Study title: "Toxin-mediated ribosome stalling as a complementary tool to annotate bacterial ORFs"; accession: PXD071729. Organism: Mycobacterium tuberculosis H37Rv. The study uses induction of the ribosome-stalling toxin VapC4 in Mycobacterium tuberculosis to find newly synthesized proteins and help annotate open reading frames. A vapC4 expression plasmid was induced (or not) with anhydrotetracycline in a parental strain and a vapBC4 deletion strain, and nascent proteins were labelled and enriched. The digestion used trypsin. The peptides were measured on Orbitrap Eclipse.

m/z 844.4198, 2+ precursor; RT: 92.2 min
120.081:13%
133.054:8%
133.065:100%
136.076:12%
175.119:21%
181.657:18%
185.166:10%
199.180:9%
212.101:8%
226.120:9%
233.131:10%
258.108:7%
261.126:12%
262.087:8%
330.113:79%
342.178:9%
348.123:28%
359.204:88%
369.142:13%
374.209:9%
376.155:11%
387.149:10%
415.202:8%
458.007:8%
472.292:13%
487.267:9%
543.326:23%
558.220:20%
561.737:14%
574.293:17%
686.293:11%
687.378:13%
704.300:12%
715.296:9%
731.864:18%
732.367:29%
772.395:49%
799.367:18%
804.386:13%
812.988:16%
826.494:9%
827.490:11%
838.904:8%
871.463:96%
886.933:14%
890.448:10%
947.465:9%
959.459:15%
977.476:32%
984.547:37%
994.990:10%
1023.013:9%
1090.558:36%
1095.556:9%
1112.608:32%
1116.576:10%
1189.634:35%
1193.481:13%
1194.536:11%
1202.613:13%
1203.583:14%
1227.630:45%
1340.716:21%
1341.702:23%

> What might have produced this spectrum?
1. EAM[+15.9949]LDQIVNDALPSR | 0.99

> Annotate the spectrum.
871.463 (y8) | 359.204 (y3) | 330.113 (b3-H2O) | 772.395 (y7) | 1227.630 (y11) | 984.547 (y9) | 1112.608 (y10) | 348.123 (b3) | 543.326 (y5) | 175.119 (y1) | 1340.716 (y12) | 558.220 (b5-H2O) | 799.367 (b7-H2O) | 472.292 (y4) | 261.126 (int. M[+15.9949]L) | 376.155 (int. M[+15.9949]LD) | 233.131 (int. M[+15.9949]L-CO) | 342.178 (y3-NH3)
Another precursor seems to contribute: EGAEIVISDIDEATVK, 2+, precursor 844.93. Ions: 258.108 (b3) | 387.149 (b4) | 890.448 (y8) | 977.476 (y9) | 1090.558 (y10) | 1189.634 (y11)